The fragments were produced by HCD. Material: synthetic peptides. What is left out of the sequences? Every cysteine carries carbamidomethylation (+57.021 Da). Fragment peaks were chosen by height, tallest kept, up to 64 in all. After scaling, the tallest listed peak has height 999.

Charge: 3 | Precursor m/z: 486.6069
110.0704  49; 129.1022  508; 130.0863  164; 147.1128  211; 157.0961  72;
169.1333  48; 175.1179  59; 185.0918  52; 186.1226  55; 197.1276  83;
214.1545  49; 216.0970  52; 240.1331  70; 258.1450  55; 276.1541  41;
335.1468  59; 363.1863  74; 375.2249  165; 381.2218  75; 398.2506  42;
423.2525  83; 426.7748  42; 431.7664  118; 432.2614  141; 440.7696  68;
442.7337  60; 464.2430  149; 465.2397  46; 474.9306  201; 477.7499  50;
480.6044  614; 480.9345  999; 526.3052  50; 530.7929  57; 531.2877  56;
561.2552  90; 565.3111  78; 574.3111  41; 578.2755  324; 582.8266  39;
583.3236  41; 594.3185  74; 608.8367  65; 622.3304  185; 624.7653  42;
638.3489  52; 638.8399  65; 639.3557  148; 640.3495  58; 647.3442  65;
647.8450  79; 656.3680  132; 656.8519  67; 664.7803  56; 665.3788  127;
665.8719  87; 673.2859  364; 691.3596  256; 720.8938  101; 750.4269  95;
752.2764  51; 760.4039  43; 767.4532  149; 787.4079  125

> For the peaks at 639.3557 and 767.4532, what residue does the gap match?
Gap: 128.0975 | Match: lysine (K) | Residue mass: 128.0950

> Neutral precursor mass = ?
(m/z − 1.00728) × 3 = 1456.799 Da.

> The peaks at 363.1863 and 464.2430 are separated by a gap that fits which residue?
The separation is 101.0567, consistent with threonine (T) at residue mass 101.0477.

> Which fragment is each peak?
- 129.1022: y1-H2O
- 130.0863: y1-NH3
- 147.1128: y1
- 157.0961: int. PS-CO
- 185.0918: int. PS
- 186.1226: int. GK
- 214.1545: a2
- 216.0970: int. NT
- 258.1450: y2-H2O
- 276.1541: y2
- 363.1863: y3
- 375.2249: b7-H2O++
- 381.2218: b3-NH3
- 398.2506: b3
- 431.7664: b8-H2O++
- 432.2614: b8-NH3++
- 440.7696: b8++
- 464.2430: y4
- 480.6044: precursor-H2O+++
- 480.9345: precursor-NH3+++
- 530.7929: y10++
- 561.2552: y5-NH3
- 565.3111: b5-NH3
- 578.2755: y5
- 582.8266: b11-H2O++
- 583.3236: b11-NH3++
- 608.8367: y11++
- 622.3304: b6-NH3
- 639.3557: b6
- 647.3442: b12-H2O++
- 647.8450: b12-NH3++
- 656.3680: y12-H2O++
- 665.3788: y12++
- 691.3596: y6
- 750.4269: b7-NH3
- 767.4532: b7

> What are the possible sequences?
1. QLRPSGKLNTSEK (prob. 99%)

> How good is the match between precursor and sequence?
A theoretical m/z of 486.6072 puts the error at -0.6 ppm.